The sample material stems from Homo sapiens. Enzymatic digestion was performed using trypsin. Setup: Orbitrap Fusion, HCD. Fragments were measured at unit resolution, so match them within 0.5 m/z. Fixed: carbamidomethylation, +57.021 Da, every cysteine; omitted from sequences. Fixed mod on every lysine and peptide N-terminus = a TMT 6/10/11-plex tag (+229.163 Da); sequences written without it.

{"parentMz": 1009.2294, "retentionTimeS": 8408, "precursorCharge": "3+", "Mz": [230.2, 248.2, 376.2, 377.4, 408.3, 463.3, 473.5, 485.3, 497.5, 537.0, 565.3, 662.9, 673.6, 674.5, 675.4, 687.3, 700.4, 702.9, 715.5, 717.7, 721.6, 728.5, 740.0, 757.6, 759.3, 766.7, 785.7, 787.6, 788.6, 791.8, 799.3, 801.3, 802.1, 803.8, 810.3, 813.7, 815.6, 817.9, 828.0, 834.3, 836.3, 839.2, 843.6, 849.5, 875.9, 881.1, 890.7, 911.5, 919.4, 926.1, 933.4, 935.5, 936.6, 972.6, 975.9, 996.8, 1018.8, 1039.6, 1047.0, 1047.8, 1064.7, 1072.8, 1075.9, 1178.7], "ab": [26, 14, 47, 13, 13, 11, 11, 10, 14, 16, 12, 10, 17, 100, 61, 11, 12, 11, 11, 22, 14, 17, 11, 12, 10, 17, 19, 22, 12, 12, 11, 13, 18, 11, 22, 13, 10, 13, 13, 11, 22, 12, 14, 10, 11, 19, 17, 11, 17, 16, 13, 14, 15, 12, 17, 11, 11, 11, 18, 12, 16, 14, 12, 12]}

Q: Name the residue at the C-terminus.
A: Lysine (K)

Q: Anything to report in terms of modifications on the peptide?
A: Nope.

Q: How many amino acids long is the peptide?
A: The peptide has 21 residues.

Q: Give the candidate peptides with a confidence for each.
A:
  KLDSLGLCSVSCALEFIPNSK | high

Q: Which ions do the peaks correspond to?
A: 376.2: y1 | 463.3: y2 | 674.5: y4 | 815.6: b3 | 408.3: b3^2+ | 1072.8: b6 | 537.0: b6^2+ | 673.6: b8^2+ | 766.7: b10^2+ | 810.3: b11^2+ | 787.6: y5 or a3

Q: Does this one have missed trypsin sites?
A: Missed cleavage count: 1; located after K1.

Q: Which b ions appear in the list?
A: b3, b6, b8, b10 and b11.

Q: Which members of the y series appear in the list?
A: y1, y2 and y4.